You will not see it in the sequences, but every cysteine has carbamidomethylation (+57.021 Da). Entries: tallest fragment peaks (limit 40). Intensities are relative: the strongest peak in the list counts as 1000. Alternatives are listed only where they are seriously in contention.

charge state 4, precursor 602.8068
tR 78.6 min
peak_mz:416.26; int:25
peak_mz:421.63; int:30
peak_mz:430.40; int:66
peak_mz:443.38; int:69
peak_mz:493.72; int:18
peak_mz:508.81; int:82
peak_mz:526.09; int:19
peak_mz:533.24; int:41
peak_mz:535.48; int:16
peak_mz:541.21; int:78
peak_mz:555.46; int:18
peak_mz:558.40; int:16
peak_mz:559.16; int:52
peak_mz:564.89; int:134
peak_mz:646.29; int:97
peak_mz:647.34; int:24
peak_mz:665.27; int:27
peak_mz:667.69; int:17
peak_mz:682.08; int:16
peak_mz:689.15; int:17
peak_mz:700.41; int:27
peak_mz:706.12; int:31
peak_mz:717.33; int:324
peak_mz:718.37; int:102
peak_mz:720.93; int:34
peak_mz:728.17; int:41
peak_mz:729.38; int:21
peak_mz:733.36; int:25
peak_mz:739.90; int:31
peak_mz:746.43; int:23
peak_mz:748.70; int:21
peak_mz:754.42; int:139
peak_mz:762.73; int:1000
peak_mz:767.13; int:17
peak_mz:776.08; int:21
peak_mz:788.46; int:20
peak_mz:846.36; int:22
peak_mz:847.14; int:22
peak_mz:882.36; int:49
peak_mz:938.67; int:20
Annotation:
- y4, 533.24
- y5 +L, 646.29
- y6 +A, 717.33
- b6, 746.43
- b12^2, 762.73
- b12^3, 508.81
- b14^2 +PA, 846.36
- b14^3, 564.89
- b16^2 +AL, 938.67
- y6-17, 700.41
- y5 13C, 647.34
- y6 13C, 718.37
Best match: TRLFNNLFKCDNPAALKEQE
Confidence: 0.90
Alternative assignments: nothing close
Formula: C105H166N30O33S
Calculated mass: 2407.1954 Da
Precursor mass error: +1.1 ppm
Share of listed intensity explained: 67%
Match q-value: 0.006
Protein: Probable glutamine--tRNA ligase (qrs1, Q9Y7Y8)
Position in protein: 704-723
Species: Schizosaccharomyces pombe
Observed mass: 2407.198 Da
Stretches of unproven order: T1-N6, L7-N12, P13-A14, K17-E20

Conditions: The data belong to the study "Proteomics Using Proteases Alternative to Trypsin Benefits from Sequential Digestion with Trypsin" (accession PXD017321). The analysed material came from Schizosaccharomyces pombe OY26. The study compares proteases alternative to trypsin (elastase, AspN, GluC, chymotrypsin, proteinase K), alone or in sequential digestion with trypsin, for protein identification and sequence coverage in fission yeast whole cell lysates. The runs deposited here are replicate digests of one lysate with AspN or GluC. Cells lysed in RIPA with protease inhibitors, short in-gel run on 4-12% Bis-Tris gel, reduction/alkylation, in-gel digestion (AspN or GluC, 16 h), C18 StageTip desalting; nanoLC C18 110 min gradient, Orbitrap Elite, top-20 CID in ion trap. Protease for the digest: Glu-C. How were the spectra acquired? On LTQ Orbitrap Elite, using CID. Fragment masses are of low resolution, good to about 0.5 m/z.